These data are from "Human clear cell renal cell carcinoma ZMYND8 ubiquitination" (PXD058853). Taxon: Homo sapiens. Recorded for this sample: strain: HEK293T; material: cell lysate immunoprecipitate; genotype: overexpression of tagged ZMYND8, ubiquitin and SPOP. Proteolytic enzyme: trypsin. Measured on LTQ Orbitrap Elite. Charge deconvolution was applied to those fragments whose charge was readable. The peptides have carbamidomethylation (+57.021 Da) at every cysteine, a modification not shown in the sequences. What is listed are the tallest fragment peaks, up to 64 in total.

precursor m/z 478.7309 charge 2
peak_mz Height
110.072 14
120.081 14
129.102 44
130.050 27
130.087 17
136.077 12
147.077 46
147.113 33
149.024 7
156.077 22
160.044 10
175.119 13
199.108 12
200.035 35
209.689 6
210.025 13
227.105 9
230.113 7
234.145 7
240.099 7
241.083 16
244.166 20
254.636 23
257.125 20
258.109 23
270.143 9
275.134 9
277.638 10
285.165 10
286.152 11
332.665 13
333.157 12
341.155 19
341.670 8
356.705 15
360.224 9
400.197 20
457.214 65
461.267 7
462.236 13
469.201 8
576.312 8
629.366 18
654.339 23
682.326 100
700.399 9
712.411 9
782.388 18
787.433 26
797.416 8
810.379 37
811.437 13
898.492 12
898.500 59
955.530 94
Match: RQDGPQQQ, secure
PTMs: none | Precursor mass error: +0.1 ppm | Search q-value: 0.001 | Neutral mass: 955.447 Da | Specificity: one end was not made by the enzyme
Interpreted peaks:
mz,ion
682.326,b6
457.214,b4
147.077,y1
810.379,b7
130.050,y1-NH3
258.109,y2-NH3
257.125,y2-H2O
400.197,b3
782.388,a7
332.665,b6-H2O++
333.157,b6-NH3++
277.638,b5++
285.165,b2
275.134,y2
341.670,b6++